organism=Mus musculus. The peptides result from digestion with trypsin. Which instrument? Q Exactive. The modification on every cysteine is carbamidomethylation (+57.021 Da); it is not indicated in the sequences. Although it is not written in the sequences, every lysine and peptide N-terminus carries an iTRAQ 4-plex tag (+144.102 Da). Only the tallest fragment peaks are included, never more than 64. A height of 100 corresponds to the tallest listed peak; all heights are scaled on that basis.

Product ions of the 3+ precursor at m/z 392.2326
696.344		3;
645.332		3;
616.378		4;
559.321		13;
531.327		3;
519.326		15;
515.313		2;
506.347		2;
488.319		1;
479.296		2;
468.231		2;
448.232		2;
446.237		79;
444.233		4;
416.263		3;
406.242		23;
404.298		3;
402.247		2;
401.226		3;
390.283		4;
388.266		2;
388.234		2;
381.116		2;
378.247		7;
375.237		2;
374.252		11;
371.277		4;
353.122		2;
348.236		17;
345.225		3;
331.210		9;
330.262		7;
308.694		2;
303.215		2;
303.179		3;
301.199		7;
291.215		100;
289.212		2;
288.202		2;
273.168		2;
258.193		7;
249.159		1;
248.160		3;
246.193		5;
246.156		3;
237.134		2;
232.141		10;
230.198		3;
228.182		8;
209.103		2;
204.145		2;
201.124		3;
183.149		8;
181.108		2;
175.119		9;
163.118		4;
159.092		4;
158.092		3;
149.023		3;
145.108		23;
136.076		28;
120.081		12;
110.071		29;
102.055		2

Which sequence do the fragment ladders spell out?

The uncharged mass of the precursor at m/z 392.2326 (3+) is 1173.676 Da.

y-ion ladder, read starting at the C-terminus, from H2O plus a proton (19.018):
y1 291.215: +272.197 = K(+144.10)
y2 406.242: +115.027 = D
y3 519.326: +113.084 = L/I
y4 616.378: +97.052 = P
From the final y ion to the whole peptide (MH+): 558.31 = an unresolved gap

Reading the b ions from the N-terminus, with a proton (1.007) as the start:
b1 246.156: +245.149 = T with the terminal +144.10
b3 446.237: +200.081 = tentatively A + E, order unknown
b4 559.321: +113.084 = L/I

Partial sequence: T{200.081}LPLDK. Mass does not tell L from I, so L stands for either.

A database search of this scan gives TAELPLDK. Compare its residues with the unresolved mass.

200.081 Da is AE, whose residues add up to 200.080.
Its calculated mass is 1173.685 Da, and the precursor gives 1173.676.

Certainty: 90%
Explained peaks: 102.06 is imm E, 145.11 is cleaved tag, 246.16 is b1, 291.22 is y1, 308.69 is y4++, 388.23 is y2-H2O, 406.24 is y2, 446.24 is b3, 519.33 is y3, 531.33 is a4, 559.32 is b4, 616.38 is y4